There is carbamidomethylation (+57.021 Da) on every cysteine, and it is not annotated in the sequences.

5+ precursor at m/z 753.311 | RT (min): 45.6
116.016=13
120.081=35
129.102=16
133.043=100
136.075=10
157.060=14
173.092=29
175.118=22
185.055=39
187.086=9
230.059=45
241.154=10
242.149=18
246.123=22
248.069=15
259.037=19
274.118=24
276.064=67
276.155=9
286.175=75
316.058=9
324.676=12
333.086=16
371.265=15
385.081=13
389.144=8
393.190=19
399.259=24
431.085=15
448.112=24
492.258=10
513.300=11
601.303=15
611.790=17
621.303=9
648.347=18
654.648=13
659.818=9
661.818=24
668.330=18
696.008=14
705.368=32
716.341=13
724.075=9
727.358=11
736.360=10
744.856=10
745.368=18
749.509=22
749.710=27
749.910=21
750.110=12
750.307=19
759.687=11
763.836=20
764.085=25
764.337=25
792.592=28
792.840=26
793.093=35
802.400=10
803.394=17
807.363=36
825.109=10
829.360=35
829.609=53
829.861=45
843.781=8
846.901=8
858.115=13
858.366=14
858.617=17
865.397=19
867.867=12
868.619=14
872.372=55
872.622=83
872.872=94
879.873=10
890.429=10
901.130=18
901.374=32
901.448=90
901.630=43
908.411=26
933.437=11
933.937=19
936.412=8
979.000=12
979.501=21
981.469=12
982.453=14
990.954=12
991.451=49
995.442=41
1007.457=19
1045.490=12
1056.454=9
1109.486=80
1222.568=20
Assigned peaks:
* 133.04 = a1
* 901.45 = y15²⁺
* 276.06 = b2
* 120.08 = F immonium
* 705.37 = y6
* 749.71 = parent-NH3⁵⁺
* 448.11 = b4
* 175.12 = y1
* 749.51 = parent-H2O⁵⁺
* 749.91 = parent-NH3⁵⁺ 13C
* 865.40 = y7
* 750.31 = parent-NH3⁵⁺ 13C3
* 648.35 = y5
* 333.09 = b3
* 601.30 = y15³⁺
* 248.07 = a2
* 716.34 = y18³⁺
* 654.65 = y16³⁺
* 981.47 = y16²⁺
* 750.11 = parent-NH3⁵⁺ 13C2
* 324.68 = y5²⁺
* 802.40 = y13²⁺
* 1056.45 = y26³⁺
* 843.78 = b14²⁺
Matches:
- CDGDFDCEDRTDEANCPTKRPEEVCGPTQFR via the M+1 peak 85%
Bond coverage: 13 of 30
Source protein: Basement membrane-specific heparan sulfate proteoglycan core protein (HSPG2, P98160)
Protein positions: 344-374
Protein's organism: Homo sapiens
Observed mass: 3761.519 Da (M+1 peak)

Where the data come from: The sample was obtained from Homo sapiens. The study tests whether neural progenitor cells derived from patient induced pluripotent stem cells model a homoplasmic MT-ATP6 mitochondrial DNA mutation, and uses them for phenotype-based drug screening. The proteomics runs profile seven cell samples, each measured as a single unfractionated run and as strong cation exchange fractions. Conditions of this sample: method: strong cation exchange fractionation; extract: strong cation exchange peptide fraction; fraction: SCX fraction 4. Enzyme: trypsin. Precursors were fragmented using HCD.